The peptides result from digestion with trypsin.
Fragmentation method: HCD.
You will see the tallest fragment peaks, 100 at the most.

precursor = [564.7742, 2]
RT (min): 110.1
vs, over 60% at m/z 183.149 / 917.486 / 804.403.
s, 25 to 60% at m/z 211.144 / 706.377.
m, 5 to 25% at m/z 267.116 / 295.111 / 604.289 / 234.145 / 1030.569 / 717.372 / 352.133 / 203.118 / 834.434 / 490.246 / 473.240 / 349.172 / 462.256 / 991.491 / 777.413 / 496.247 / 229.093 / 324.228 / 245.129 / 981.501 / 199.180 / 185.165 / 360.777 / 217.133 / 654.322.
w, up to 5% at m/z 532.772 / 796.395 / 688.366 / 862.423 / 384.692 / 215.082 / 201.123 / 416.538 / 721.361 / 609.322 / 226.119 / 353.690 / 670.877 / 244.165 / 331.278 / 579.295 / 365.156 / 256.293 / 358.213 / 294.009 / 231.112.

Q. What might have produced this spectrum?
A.
#1 M[Oxidation]FGAPFIDSK, probability 99%

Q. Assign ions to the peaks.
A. 234.145 (y2) | 349.172 (y3) | 462.256 (y4) | 609.322 (y5) | 706.377 (y6) | 353.690 (y6++) | 777.413 (y7) | 834.434 (y8) | 981.501 (y9) | 295.111 (b2) | 352.133 (b3) | 688.366 (y6-H2O) | 231.112 (b2-CH4SO) | 267.116 (a2) | 532.772 (parent-CH4SO++) | 226.119 (int(GAP)) | 358.213 (int(PFI)) | 473.240 (int(PFID))

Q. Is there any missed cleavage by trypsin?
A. The peptide contains none.

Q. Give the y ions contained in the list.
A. y2, y3, y4, y5, y6, y7, y8 and y9.

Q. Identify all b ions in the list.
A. b2 and b3.

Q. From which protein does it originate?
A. DUF1343 domain-containing protein (CT0970, Q8KDS5), residues 288 to 297.